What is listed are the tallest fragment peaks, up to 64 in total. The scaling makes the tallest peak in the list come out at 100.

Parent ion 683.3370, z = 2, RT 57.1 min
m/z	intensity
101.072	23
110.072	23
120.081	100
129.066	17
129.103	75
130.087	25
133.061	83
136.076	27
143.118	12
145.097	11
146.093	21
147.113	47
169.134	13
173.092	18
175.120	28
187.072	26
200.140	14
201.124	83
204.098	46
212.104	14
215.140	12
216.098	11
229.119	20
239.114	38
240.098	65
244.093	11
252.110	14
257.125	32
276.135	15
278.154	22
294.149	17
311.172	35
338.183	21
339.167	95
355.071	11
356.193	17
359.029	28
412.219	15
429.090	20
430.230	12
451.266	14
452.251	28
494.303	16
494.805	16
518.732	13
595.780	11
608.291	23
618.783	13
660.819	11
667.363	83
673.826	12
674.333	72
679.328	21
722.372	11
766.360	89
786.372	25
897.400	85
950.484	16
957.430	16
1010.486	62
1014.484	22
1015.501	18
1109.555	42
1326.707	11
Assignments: 147.11 is y1 +K; 278.15 is y2 +M; 608.29 is y5 +GC(+57.02)I; 679.33 is y6 +A; 766.36 is y7 +S; 897.40 is y8 +M; 1010.49 is y9 +L; 1109.56 is y10 +V; 257.13 is b2 +QQ; 356.19 is b3 +V; 129.10 is y1-H2O; 130.09 is y1-NH3; 239.11 is b2-H2O; 240.10 is b2-NH3; 338.18 is b3-H2O; 339.17 is b3-NH3; 451.27 is b4-H2O; 452.25 is b4-NH3; 957.43 is b9-H2O; 101.07 is a1; 674.33 is prec-H2O^2; 129.07 is internal AG; 216.10 is internal SAG
Likeliest peptide: QQVLMSAGC(+57.02)IMK
Estimated confidence: firm, 99%
Competing matches: none found
Mass error: -1.5 ppm; Bonds covered: 8 of 11; Species: Homo sapiens; Measured neutral mass: 1364.659 Da; Residues the ladder does not order: G8-I10

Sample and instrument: This one is from Homo sapiens. Experimental condition: material: bladder tissue; method: LC-MS/MS, Q Exactive HF. Proteolytic enzyme: trypsin. The peptide ions were fragmented by HCD.